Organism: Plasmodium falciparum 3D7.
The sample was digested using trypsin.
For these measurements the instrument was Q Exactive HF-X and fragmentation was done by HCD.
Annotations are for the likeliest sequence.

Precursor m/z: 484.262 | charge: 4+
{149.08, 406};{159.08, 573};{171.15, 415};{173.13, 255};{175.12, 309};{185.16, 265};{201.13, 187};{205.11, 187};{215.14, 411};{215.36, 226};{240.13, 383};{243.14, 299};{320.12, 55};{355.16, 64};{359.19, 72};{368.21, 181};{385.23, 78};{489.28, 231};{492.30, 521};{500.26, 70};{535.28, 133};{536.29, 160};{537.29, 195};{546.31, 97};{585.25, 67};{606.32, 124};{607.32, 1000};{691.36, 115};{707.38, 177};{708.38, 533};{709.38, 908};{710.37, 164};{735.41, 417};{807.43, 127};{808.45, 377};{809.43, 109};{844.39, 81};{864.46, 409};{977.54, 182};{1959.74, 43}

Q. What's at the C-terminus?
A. Residue: arginine (R).

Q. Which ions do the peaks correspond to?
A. 175.12 y1, 215.14 a2, 243.14 b2, 320.12 int. DGF, 359.19 int. KET, 368.21 y6^2, 489.28 y8^2, 492.30 y4, 500.26 b4, 537.29 y9-NH3^2, 607.32 y5, 709.38 y12-NH3^2, 735.41 y6, 844.39 b7, 864.46 y7, 977.54 y8

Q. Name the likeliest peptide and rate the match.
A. LEKETNELLEKDGFIR (0.99)

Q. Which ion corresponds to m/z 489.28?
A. The peak at m/z 489.28 comes from y8^2, that is, the last 8 residues (LEKDGFIR), charge 2+.

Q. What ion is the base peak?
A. What appears at m/z 607.32 is y5, namely the last 5 residues (DGFIR), charge 1+.

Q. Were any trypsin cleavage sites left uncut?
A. 2, C-terminal to K3 and K11.

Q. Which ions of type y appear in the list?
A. y1, y4, y5, y6, y7 and y8.